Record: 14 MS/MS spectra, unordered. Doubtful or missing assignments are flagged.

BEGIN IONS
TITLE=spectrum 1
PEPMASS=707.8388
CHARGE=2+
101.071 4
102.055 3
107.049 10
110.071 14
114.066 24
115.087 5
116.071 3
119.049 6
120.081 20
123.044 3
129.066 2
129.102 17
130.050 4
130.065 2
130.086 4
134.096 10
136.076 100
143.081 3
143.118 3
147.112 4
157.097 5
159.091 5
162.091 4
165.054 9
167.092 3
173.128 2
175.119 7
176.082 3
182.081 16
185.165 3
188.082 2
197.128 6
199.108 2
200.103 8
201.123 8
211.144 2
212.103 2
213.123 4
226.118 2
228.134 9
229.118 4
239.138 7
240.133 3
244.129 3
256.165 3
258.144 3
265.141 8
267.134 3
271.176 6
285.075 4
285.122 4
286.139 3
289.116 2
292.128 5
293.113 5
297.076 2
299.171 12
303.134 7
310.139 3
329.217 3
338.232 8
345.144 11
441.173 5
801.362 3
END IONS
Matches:
1. ISGVEAEDLGVYY (0.65)
Precursor neutral mass: 1413.663 Da
Peak labels: 102.055 -> imm. E; 136.076 -> imm. Y; 173.128 -> a2; 182.081 -> y1; 201.123 -> b2; 226.118 -> SGV-H2O internal; 240.133 -> b3-H2O; 244.129 -> SGV internal; 258.144 -> b3; 286.139 -> GVE internal; 345.144 -> y2; 801.362 -> b8

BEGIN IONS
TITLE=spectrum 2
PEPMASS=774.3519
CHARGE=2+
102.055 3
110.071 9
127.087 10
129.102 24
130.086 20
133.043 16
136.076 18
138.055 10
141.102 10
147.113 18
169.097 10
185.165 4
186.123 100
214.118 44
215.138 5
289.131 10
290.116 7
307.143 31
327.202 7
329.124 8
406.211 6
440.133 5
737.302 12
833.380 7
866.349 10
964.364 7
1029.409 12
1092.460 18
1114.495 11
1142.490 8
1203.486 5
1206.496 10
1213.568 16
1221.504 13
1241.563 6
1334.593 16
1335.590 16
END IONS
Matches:
1. NVLEGSDEYLVC(+57.02)K, carrying a sodium ion in place of a proton (+21.982 Da) at an undetermined site (0.90)
Precursor neutral mass: 1546.689 Da
Peak labels: 102.055 -> imm. E; 129.102 -> y1-H2O; 130.086 -> y1-NH3; 133.043 -> imm. C(cam); 136.076 -> imm. Y; 147.113 -> y1; 186.123 -> a2; 214.118 -> b2; 289.131 -> y2-H2O; 290.116 -> y2-NH3; 307.143 -> y2; 327.202 -> b3; 406.211 -> y3; 737.302 -> b7; 866.349 -> b8; 1029.409 -> b9; 1092.460 -> y9; 1114.495 -> a10; 1142.490 -> b10; 1203.486 -> y10-H2O; 1213.568 -> a11; 1221.504 -> y10; 1241.563 -> b11; 1334.593 -> y11; 1335.590 -> y11 isotope

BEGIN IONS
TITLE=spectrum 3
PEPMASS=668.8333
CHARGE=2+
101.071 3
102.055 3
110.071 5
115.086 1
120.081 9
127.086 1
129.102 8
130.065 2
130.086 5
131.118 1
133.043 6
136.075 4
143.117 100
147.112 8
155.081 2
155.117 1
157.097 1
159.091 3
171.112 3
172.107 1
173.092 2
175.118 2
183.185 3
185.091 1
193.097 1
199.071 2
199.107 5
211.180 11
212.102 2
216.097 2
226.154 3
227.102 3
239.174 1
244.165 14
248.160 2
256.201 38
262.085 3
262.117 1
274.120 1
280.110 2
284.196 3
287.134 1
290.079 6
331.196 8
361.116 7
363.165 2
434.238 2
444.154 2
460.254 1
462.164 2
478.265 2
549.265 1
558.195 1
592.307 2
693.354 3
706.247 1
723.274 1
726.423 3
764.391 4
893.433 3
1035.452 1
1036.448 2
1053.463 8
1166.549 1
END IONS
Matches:
1. (+57.02)-LIC(+57.02)EATNFSPK (0.90)
Error: +2.1 ppm | Matched intensity: 79% | Precursor neutral mass: 1335.652 Da | Order taken from the database: none
Peak labels: 102.055 -> imm. E; 120.081 -> imm. F; 129.102 -> y1-H2O; 130.086 -> y1-NH3; 133.043 -> imm. C(cam); 143.117 -> a1; 147.112 -> y1; 155.081 -> AT-H2O internal; 157.097 -> SP-CO internal; 171.112 -> b1; 173.092 -> AT internal; 185.091 -> SP internal; 216.097 -> TN internal; 226.154 -> y2-H2O; 244.165 -> y2; 256.201 -> a2; 262.085 -> C(+57.02)E-CO internal; 262.117 -> NF internal; 274.120 -> IC(+57.02) internal; 284.196 -> b2; 287.134 -> ATN internal; 290.079 -> C(+57.02)E internal; 331.196 -> y3; 361.116 -> C(+57.02)EA internal; 363.165 -> TNF internal; 460.254 -> y4-H2O; 462.164 -> C(+57.02)EAT internal; 478.265 -> y4; 592.307 -> y5; 693.354 -> y6; 764.391 -> y7; 893.433 -> y8; 1035.452 -> y9-H2O; 1053.463 -> y9; 1166.549 -> y10

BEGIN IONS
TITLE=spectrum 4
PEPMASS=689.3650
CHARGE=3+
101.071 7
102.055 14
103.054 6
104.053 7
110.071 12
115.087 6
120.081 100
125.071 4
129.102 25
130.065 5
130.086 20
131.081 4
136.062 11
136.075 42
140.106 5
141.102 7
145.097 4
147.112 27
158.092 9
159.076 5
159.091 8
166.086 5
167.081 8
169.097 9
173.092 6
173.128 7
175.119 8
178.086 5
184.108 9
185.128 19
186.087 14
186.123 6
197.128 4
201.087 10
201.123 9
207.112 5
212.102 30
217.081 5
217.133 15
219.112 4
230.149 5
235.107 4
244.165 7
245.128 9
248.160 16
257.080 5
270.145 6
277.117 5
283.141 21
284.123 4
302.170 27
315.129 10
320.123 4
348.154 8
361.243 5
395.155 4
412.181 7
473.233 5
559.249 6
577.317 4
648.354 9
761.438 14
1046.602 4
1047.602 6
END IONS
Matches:
1. FPNAEFAEITK(+57.02)LATDLTK (0.70)
Precursor neutral mass: 2065.073 Da
Peak labels: 102.055 -> imm. E; 120.081 -> imm. F; 129.102 -> y1-H2O; 130.086 -> y1-NH3; 147.112 -> y1; 217.133 -> a2; 230.149 -> y2-H2O; 245.128 -> b2; 248.160 -> y2; 283.141 -> PNA internal; 315.129 -> NAE internal; 348.154 -> AEF internal; 361.243 -> y3; 412.181 -> PNAE internal; 559.249 -> b5; 577.317 -> y5; 648.354 -> y6; 761.438 -> y7; 1047.602 -> y9

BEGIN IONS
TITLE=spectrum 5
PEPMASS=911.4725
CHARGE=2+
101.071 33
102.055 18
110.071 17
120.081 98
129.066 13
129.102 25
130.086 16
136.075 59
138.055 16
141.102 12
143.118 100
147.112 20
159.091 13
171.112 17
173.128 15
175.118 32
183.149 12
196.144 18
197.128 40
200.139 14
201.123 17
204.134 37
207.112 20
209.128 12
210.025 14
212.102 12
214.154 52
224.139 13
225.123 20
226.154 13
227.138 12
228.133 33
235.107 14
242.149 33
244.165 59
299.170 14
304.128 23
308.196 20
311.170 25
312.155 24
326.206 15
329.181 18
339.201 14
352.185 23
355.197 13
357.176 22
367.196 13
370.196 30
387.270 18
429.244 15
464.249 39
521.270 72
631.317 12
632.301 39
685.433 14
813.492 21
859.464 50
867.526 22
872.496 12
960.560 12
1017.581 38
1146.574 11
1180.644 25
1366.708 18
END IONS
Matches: unknown
Precursor neutral mass: 1820.930 Da

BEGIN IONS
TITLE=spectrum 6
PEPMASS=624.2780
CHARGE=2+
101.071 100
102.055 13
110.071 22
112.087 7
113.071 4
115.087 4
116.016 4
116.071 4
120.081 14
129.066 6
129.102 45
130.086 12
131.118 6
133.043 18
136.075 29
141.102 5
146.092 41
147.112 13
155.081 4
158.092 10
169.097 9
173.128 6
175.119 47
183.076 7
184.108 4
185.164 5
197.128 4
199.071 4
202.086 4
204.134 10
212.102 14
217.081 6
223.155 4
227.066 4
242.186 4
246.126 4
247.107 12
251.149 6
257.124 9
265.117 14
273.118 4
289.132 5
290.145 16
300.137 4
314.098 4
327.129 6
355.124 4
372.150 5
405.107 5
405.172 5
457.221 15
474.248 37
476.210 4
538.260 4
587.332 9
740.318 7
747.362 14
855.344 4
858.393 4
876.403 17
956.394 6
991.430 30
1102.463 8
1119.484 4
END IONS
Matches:
1. (+57.02)-AQDEC(+57.02)LPAMR (0.90)
Error: -1.6 ppm | Matched intensity: 51% | Protein: Histidine-rich glycoprotein (Hrg, Q99PS8) | Precursor neutral mass: 1246.541 Da | Order taken from the database: P7-M9
Peak labels: 101.071 -> a1; 102.055 -> imm. E; 112.087 -> imm. R-NH3; 129.066 -> b1; 133.043 -> imm. C(cam); 141.102 -> PA-CO internal; 158.092 -> y1-NH3; 169.097 -> PA internal; 175.119 -> y1; 257.124 -> b2; 289.132 -> y2-NH3; 300.137 -> PAM internal; 355.124 -> b3-NH3; 372.150 -> b3; 405.107 -> DEC(+57.02) internal; 457.221 -> y4-NH3; 474.248 -> y4; 587.332 -> y5; 747.362 -> y6; 858.393 -> y7-H2O; 876.403 -> y7; 991.430 -> y8; 1102.463 -> y9-NH3; 1119.484 -> y9

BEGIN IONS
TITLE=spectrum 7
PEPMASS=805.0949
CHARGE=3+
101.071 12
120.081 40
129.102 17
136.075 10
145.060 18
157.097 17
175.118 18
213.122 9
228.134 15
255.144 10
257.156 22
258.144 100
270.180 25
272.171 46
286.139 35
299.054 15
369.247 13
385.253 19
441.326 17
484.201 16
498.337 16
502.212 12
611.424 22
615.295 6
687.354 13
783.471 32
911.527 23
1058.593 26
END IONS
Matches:
1. (+57.02)-DISEINSAAGLNLFQGDILLPR (0.65)
2. D(+57.02)ISEINSAAGLNLFQGDILLPR (0.05)
Precursor neutral mass: 2412.263 Da
Peak labels under the best match: 101.071 -> imm. Q; 120.081 -> imm. F; 145.060 -> a1; 175.118 -> y1; 228.134 -> IN internal; 255.144 -> y2-NH3; 258.144 -> a2; 272.171 -> y2; 286.139 -> b2; 385.253 -> y3; 484.201 -> b4-H2O; 498.337 -> y4; 502.212 -> b4; 611.424 -> y5; 615.295 -> b5; 783.471 -> y7; 911.527 -> y8; 1058.593 -> y9

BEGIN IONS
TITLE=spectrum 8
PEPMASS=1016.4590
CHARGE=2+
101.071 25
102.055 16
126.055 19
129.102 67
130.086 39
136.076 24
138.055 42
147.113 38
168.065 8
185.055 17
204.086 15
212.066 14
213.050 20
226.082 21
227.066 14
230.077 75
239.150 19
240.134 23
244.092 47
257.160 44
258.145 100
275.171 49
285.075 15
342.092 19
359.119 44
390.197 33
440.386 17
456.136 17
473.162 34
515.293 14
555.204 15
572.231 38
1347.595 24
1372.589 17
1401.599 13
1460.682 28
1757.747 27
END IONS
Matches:
1. DNENVINEYSSILEDQK + a sodium ion in place of a proton (+21.982 Da) (site open) (0.90)
Protein: Fibrinogen beta chain (Fgb, P14480) | Precursor neutral mass: 2030.903 Da
Peak labels: 101.071 -> imm. Q; 102.055 -> imm. E; 129.102 -> y1-H2O; 130.086 -> y1-NH3; 136.076 -> imm. Y; 147.113 -> y1; 212.066 -> b2-H2O; 213.050 -> b2-NH3; 226.082 -> NE-H2O internal; 230.077 -> b2; 244.092 -> NE internal; 257.160 -> y2-H2O; 258.145 -> y2-NH3; 275.171 -> y2; 342.092 -> b3-NH3; 359.119 -> b3; 390.197 -> y3; 456.136 -> b4-NH3; 473.162 -> b4; 555.204 -> b5-NH3; 572.231 -> b5; 1347.595 -> y11; 1460.682 -> y12; 1757.747 -> b15

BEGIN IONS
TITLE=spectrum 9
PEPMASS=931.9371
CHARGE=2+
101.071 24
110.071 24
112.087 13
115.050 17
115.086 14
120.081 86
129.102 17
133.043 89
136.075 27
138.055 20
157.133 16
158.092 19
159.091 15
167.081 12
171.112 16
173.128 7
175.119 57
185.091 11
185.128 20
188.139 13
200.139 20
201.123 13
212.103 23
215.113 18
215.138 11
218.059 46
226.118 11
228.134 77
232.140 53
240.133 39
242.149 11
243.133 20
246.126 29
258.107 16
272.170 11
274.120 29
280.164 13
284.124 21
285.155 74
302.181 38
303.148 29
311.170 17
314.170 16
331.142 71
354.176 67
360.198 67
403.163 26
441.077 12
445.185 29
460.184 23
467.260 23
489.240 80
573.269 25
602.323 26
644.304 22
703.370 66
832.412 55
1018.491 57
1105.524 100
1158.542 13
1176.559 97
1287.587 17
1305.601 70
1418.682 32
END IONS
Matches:
1. (+43.01)-ALGC(+57.02)LEASWETIEQGR (0.85)
Error: -1.7 ppm | Matched intensity: 71% | Precursor neutral mass: 1861.860 Da | Order taken from the database: none
Peak labels: 101.071 -> imm. Q; 112.087 -> imm. R-NH3; 115.050 -> b1; 133.043 -> imm. C(cam); 158.092 -> y1-NH3; 159.091 -> imm. W; 171.112 -> LG internal; 175.119 -> y1; 200.139 -> a2; 215.113 -> y2-NH3; 215.138 -> TI internal; 218.059 -> GC(+57.02) internal; 228.134 -> b2; 232.140 -> y2; 243.133 -> LE internal; 246.126 -> C(+57.02)L-CO internal; 258.107 -> EQ internal; 274.120 -> C(+57.02)L internal; 285.155 -> b3; 314.170 -> LEA internal; 331.142 -> LGC(+57.02) internal; 360.198 -> y3; 403.163 -> C(+57.02)LE internal; 445.185 -> b4; 460.184 -> GC(+57.02)LE internal; 489.240 -> y4; 602.323 -> y5; 644.304 -> y11-H2O++; 703.370 -> y6; 832.412 -> y7; 1018.491 -> y8; 1105.524 -> y9; 1158.542 -> y10-H2O; 1176.559 -> y10; 1287.587 -> y11-H2O; 1305.601 -> y11; 1418.682 -> y12

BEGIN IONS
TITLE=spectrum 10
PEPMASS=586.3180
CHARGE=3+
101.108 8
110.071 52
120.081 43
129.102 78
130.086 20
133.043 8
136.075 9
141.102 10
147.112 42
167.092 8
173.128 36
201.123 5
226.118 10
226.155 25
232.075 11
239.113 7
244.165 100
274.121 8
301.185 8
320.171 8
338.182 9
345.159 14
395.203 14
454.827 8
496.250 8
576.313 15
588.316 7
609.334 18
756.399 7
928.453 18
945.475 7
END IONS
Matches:
1. (+57.02)-SIHTLFGDKLC(+57.02)AIPK (0.45)
2. SIH(+57.02)TLFGDKLC(+57.02)AIPK (0.25)
Precursor neutral mass: 1755.932 Da
Peak labels under the best match: 101.108 -> imm. K; 110.071 -> imm. H; 120.081 -> imm. F; 129.102 -> y1-H2O; 130.086 -> y1-NH3; 133.043 -> imm. C(cam); 147.112 -> y1; 226.155 -> y2-H2O; 232.075 -> C(+57.02)A internal; 239.113 -> HT internal; 244.165 -> y2; 274.121 -> LC(+57.02) internal; 345.159 -> LC(+57.02)A internal; 395.203 -> b3; 496.250 -> b4; 576.313 -> b10-H2O++; 588.316 -> y5; 609.334 -> b5; 756.399 -> b6; 928.453 -> b8

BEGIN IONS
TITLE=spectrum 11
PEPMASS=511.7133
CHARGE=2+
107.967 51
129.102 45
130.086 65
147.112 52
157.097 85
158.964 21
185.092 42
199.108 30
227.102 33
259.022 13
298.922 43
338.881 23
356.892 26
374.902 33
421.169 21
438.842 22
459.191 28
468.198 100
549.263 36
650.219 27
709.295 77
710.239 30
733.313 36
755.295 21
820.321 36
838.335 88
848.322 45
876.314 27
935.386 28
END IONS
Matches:
1. SPEC(+57.02)PGPEK, carrying a sodium ion in place of a proton (+21.982 Da) at an undetermined site (0.90)
Protein: Fetuin-B (Fetub, Q9QX79) | Precursor neutral mass: 1021.412 Da
Peak labels: 129.102 -> y1-H2O; 130.086 -> y1-NH3; 147.112 -> y1; 157.097 -> a2; 185.092 -> b2; 199.108 -> PE-CO internal; 227.102 -> PE internal; 459.191 -> y8-H2O++; 468.198 -> y8++; 549.263 -> y5; 709.295 -> y6; 820.321 -> y7-H2O; 838.335 -> y7; 848.322 -> a8; 876.314 -> b8; 935.386 -> y8

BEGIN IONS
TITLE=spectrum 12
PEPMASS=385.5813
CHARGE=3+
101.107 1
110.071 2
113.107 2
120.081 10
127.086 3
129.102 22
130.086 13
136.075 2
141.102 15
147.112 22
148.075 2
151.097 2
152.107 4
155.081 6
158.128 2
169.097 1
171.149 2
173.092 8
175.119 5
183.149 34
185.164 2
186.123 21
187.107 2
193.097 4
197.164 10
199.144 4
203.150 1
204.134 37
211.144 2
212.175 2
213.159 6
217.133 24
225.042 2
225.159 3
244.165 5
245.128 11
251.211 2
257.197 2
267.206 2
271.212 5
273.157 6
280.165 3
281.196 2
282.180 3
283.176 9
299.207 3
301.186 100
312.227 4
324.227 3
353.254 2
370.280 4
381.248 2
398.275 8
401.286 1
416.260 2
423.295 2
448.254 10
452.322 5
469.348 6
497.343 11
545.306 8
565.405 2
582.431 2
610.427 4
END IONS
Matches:
1. (+57.02)-KLVVLPFPGK (0.85)
2. K(+57.02)LVVLPFPGK (0.05)
Error: -0.2 ppm | Matched intensity: 85% | Protein: Fetuin-B (Fetub, Q9QX79) | Precursor neutral mass: 1153.722 Da | Order taken from the database: none
Peak labels under the best match: 101.107 -> imm. K; 120.081 -> imm. F; 127.086 -> PG-CO internal; 129.102 -> y1-H2O; 130.086 -> y1-NH3; 141.102 -> b2-H2O++; 147.112 -> y1; 151.097 -> y3++; 155.081 -> PG internal; 158.128 -> a1; 171.149 -> VV-CO internal; 183.149 -> LP-CO internal; 185.164 -> LV-CO internal; 186.123 -> b1; 187.107 -> y2-NH3; 199.144 -> VV internal; 204.134 -> y2; 211.144 -> LP internal; 213.159 -> LV internal; 217.133 -> PF-CO internal; 245.128 -> PF internal; 271.212 -> a2; 273.157 -> y5++; 281.196 -> b2-H2O; 282.180 -> b2-NH3; 283.176 -> y3-H2O; 299.207 -> b2; 301.186 -> y3; 312.227 -> LVV internal; 370.280 -> a3; 381.248 -> b3-NH3; 398.275 -> b3; 448.254 -> y4; 469.348 -> a4; 497.343 -> b4; 545.306 -> y5; 582.431 -> a5; 610.427 -> b5

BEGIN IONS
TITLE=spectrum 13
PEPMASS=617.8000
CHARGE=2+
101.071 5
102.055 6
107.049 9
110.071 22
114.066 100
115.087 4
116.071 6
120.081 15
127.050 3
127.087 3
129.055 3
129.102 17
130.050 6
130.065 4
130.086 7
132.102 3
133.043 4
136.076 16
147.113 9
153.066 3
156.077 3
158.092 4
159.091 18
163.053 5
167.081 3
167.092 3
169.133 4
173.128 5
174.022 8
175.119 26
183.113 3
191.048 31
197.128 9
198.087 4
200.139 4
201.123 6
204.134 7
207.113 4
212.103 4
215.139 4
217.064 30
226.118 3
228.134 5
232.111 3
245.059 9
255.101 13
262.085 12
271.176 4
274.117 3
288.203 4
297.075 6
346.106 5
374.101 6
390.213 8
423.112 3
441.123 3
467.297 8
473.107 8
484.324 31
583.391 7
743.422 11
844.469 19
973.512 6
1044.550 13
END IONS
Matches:
1. (+43.01)-M(+15.99)AETC(+57.02)VPVLR (0.90)
Error: +0.7 ppm | Matched intensity: 32% | Protein: Uromodulin (Umod, P27590) | Precursor neutral mass: 1233.585 Da | Order taken from the database: P7-V8
Peak labels: 102.055 -> imm. E; 133.043 -> imm. C(cam); 158.092 -> y1-NH3; 163.053 -> a1; 175.119 -> y1; 191.048 -> b1; 198.087 -> b2-CH4SO; 262.085 -> b2; 271.176 -> y2-NH3; 288.203 -> y2; 467.297 -> y4-NH3; 484.324 -> y4; 583.391 -> y5; 743.422 -> y6; 844.469 -> y7; 973.512 -> y8; 1044.550 -> y9

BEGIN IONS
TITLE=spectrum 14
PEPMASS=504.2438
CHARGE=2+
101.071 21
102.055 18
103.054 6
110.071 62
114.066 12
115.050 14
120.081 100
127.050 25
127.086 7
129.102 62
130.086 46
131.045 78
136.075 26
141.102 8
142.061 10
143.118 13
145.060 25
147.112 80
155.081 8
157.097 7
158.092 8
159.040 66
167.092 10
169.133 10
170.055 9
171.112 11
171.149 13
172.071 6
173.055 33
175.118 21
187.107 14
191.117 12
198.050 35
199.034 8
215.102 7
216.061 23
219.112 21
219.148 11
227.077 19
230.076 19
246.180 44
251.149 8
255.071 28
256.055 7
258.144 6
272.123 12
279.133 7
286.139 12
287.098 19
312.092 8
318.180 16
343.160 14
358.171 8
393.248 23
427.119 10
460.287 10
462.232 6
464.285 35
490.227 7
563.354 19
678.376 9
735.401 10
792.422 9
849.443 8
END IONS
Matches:
1. (+43.01)-DGGGDVAFVK (0.85)
Error: +1.1 ppm | Matched intensity: 71% | Precursor neutral mass: 1006.473 Da | Order taken from the database: none
Peak labels: 115.050 -> GG internal; 120.081 -> imm. F; 129.102 -> y1-H2O; 130.086 -> y1-NH3; 131.045 -> a1; 143.118 -> VA-CO internal; 145.060 -> GD-CO internal; 147.112 -> y1; 159.040 -> b1; 171.112 -> VA internal; 172.071 -> GGG internal; 173.055 -> GD internal; 187.107 -> DV-CO internal; 191.117 -> AF-CO internal; 198.050 -> b2-H2O; 215.102 -> DV internal; 216.061 -> b2; 219.112 -> AF internal; 230.076 -> GGD internal; 246.180 -> y2; 255.071 -> b3-H2O; 272.123 -> GDV internal; 286.139 -> DVA internal; 287.098 -> GGGD internal; 312.092 -> b4-H2O; 318.180 -> VAF internal; 343.160 -> GDVA internal; 393.248 -> y3; 427.119 -> b5-H2O; 464.285 -> y4; 563.354 -> y5; 678.376 -> y6; 735.401 -> y7; 792.422 -> y8; 849.443 -> y9

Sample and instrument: Species sampled: Rattus norvegicus. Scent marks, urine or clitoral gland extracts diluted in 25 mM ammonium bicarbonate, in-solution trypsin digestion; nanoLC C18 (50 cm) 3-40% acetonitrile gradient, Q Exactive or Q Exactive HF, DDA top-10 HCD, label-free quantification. Proteolysis was carried out with trypsin.